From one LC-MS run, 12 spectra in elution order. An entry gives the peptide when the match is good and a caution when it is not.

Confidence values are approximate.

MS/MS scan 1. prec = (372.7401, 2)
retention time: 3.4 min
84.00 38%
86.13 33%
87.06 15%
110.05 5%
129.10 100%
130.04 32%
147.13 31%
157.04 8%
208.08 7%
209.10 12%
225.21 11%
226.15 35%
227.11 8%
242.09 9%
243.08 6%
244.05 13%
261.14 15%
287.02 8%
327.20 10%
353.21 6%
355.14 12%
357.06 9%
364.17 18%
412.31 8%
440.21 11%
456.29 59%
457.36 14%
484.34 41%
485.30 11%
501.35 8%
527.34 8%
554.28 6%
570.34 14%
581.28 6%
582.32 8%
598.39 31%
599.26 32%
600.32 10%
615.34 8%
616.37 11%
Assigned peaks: -
ID: none found

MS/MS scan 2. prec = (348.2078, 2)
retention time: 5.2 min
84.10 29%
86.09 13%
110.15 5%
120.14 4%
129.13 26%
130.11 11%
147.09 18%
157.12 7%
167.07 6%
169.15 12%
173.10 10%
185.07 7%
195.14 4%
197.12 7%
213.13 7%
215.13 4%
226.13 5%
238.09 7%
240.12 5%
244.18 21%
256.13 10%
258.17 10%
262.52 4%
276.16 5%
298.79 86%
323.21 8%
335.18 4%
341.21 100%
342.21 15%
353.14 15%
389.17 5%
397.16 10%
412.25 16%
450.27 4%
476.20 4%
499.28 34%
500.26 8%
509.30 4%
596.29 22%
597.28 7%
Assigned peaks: 147.09 is y1 +K | 244.18 is y2 +P | 341.21 is y3 +P | 412.25 is y4 +A | 499.28 is y5 +S | 596.29 is y6 +P | 298.79 is y6 2+ | 197.12 is b2 +VP | 129.13 is y1-H2O | 226.13 is y2-H2O | 323.21 is y3-H2O | 169.15 is a2 | 256.13 is a3 | 500.26 is y5 isotope | 597.28 is y6 isotope
ID: VPSAPPK (prob. 98%)

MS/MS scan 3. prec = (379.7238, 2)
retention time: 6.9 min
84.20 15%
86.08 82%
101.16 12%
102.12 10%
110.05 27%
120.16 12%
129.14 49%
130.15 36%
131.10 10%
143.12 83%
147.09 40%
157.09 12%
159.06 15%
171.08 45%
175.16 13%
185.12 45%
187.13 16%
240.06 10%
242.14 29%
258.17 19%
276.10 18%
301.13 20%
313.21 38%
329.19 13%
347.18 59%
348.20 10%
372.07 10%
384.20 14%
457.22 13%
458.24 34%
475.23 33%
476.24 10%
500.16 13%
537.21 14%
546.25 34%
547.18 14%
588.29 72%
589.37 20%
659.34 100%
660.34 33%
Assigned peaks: 147.09 is y1 +K | 276.10 is y2 +E | 347.18 is y3 +A | 475.23 is y4 +Q | 588.29 is y5 +L | 659.34 is y6 +A | 171.08 is b2 +VA | 129.14 is y1-H2O | 329.19 is y3-H2O | 457.22 is y4-H2O | 143.12 is a2 | 384.20 is a4 | 86.08 is imm. L/I | 476.24 is y4 isotope | 589.37 is y5 isotope | 660.34 is y6 isotope
ID: VALQAEK (prob. 99%)

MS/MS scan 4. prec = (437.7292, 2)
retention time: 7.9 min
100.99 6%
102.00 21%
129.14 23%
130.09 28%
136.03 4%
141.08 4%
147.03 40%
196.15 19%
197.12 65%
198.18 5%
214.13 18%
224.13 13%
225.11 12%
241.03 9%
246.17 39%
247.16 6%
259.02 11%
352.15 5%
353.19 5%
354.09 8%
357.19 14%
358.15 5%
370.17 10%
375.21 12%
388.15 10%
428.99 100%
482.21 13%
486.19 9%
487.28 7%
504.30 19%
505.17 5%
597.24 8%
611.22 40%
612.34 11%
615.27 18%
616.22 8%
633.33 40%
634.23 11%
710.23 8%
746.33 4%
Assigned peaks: 147.03 is y1 +K | 246.17 is y2 +V | 375.21 is y3 +E | 504.30 is y4 +E | 633.33 is y5 +E | 746.33 is y6 +L | 129.14 is y1-H2O | 130.09 is y1-NH3 | 357.19 is y3-H2O | 486.19 is y4-H2O | 615.27 is y5-H2O | 224.13 is b2-H2O | 353.19 is b3-H2O | 354.09 is b3-NH3 | 482.21 is b4-H2O | 611.22 is b5-H2O | 710.23 is b6-H2O | 100.99 is a1 | 214.13 is a2 | 428.99 is precursor-H2O 2+ | 505.17 is y4 isotope | 612.34 is b5-H2O isotope | 616.22 is y5-H2O isotope | 634.23 is y5 isotope
ID: QLEEEVK (prob. 90%)

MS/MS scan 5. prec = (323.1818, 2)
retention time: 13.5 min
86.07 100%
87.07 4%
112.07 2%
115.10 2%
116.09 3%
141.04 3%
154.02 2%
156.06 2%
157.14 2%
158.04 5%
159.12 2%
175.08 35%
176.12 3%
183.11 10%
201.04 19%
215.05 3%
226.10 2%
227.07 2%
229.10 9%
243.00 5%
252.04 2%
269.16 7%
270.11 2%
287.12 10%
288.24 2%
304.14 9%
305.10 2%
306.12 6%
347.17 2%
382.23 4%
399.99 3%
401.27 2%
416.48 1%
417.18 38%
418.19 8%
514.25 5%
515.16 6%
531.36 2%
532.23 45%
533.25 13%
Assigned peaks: -
ID: unknown

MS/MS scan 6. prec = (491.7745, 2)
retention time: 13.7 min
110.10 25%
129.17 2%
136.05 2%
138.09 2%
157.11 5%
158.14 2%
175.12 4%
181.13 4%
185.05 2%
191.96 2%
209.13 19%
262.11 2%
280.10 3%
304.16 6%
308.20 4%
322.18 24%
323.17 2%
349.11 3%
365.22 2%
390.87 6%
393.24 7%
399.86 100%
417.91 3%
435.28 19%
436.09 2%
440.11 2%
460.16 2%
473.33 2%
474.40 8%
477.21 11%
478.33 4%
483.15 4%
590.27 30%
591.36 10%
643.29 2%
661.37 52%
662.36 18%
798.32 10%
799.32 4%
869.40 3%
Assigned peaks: 175.12 is y1 +R | 262.11 is y2 +S | 349.11 is y3 +S | 477.21 is y4 +Q | 869.40 is y8 | 435.28 is b4 | 157.11 is y1-H2O | 209.13 is b2-H2O | 110.10 is imm. H | 436.09 is b4 isotope
ID: LLHAAQSSR (prob. 85%); or something unlisted (prob. 15%)

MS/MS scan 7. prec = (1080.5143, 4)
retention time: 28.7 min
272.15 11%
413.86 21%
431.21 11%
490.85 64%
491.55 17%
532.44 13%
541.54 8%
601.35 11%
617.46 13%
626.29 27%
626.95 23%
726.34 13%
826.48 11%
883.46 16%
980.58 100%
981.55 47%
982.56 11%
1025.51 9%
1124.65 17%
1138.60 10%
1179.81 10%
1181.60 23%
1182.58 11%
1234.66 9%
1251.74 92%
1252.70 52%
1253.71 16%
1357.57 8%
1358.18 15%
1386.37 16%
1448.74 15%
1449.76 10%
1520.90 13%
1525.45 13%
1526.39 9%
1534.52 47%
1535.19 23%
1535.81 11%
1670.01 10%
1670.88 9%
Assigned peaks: -
ID: no reliable match

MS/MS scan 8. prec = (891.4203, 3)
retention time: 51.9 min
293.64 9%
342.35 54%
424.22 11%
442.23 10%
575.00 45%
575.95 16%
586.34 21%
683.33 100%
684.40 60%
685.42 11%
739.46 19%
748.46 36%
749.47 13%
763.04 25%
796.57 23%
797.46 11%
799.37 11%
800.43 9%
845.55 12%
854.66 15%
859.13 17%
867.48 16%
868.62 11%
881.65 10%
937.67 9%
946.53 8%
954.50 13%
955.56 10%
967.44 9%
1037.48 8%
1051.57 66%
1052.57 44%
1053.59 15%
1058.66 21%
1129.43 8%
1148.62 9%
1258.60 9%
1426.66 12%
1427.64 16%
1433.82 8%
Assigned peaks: -
ID: unassigned

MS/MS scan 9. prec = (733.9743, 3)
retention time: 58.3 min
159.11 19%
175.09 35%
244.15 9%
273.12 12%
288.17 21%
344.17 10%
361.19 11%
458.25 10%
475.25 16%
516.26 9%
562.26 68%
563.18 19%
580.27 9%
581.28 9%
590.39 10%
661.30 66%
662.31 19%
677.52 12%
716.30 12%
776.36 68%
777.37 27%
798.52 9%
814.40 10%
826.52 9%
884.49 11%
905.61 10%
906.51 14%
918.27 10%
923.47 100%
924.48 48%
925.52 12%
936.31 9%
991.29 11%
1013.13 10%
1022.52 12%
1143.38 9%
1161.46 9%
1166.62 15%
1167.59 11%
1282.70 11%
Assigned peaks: -
ID: no peptide assigned

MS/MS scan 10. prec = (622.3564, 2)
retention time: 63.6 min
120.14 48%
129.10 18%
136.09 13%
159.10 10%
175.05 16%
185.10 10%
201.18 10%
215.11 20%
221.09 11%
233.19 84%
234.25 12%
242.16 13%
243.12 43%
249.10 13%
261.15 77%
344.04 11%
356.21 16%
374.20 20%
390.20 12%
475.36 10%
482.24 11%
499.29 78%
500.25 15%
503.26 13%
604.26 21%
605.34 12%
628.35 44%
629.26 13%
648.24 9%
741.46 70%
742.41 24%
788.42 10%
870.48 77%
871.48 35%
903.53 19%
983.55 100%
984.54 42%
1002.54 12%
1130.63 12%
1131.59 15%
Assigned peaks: 175.05 is y1 +R | 499.29 is y4 +PQV | 628.35 is y5 +E | 741.46 is y6 +L | 870.48 is y7 +E | 983.55 is y8 +L | 1130.63 is y9 +F | 261.15 is b2 +LF | 374.20 is b3 +L | 503.26 is b4 +E | 482.24 is y4-NH3 | 243.12 is b2-H2O | 356.21 is b3-H2O | 233.19 is a2 | 475.36 is a4 | 120.14 is imm. F | 500.25 is y4 isotope | 629.26 is y5 isotope | 742.41 is y6 isotope | 871.48 is y7 isotope | 984.54 is y8 isotope
ID: LFLELEPQVR (prob. 99%)

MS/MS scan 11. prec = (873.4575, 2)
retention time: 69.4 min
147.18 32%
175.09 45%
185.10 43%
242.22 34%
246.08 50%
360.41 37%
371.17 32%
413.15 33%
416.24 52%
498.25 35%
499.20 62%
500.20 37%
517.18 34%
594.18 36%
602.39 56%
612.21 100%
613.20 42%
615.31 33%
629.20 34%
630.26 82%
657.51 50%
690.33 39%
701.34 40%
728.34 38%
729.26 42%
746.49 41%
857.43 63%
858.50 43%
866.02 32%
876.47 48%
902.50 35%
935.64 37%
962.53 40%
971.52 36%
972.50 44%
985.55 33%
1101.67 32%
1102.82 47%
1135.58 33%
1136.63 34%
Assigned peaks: -
ID: unidentified

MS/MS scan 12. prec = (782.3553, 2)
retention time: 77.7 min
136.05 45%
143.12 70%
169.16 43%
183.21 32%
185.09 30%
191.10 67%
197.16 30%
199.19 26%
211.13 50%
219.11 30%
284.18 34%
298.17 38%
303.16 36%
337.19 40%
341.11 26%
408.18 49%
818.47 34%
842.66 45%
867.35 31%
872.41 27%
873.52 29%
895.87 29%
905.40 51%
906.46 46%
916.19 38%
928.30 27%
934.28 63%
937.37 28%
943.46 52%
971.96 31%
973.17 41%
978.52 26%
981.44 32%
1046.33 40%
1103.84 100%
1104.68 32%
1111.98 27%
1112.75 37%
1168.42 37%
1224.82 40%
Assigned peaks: -
ID: no peptide assigned

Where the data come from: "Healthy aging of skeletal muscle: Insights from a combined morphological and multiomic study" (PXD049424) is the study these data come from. Sample species: Homo sapiens. Conditions of this sample: material: skeletal muscle biopsy; clinical group: healthy (no neuromuscular disorder); extract: whole tissue protein lysate, tryptic digest. Digestion of the proteins employed trypsin. Measured on Orbitrap Fusion Lumos (HCD). Fragment masses are of low resolution, good to about 0.5 m/z.